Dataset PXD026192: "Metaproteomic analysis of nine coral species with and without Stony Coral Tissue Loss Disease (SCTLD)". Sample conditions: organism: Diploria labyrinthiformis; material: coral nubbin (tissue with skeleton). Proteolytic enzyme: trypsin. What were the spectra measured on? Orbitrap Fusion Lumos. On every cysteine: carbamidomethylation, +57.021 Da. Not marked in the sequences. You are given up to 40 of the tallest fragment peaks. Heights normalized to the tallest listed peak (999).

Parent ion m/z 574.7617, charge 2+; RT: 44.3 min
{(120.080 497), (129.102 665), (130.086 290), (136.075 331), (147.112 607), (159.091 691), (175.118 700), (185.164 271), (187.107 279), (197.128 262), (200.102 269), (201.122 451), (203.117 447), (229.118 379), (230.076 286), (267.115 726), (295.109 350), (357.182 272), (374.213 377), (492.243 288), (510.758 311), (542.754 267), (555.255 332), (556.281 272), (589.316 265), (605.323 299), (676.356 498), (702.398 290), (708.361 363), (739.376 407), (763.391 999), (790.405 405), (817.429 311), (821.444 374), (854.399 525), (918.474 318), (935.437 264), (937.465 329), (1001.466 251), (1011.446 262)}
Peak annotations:
imm F: 120.080
y_1-H2O: 129.102
y_1-NH3: 130.086
y_1: 147.112
a_2: 267.115
b_2: 295.109
prec-CH4SO(2+): 542.754
y_4: 555.255
y_6: 739.376
y_7-CH4SO: 790.405
y_7: 854.399
y_8-CH4SO: 937.465
y_8: 1001.466
ID: M[Oxidation]FDAIM[Oxidation]NFK - 99%
Modified residues: oxidation on M1 and oxidation on M6 | Molecular formula: C51H77N11O15S2 | Mass error: +4.0 ppm | Intensity explained: 36% | Bonds covered: 5 of 8 | Order taken from the database: A4-I5, M6-F8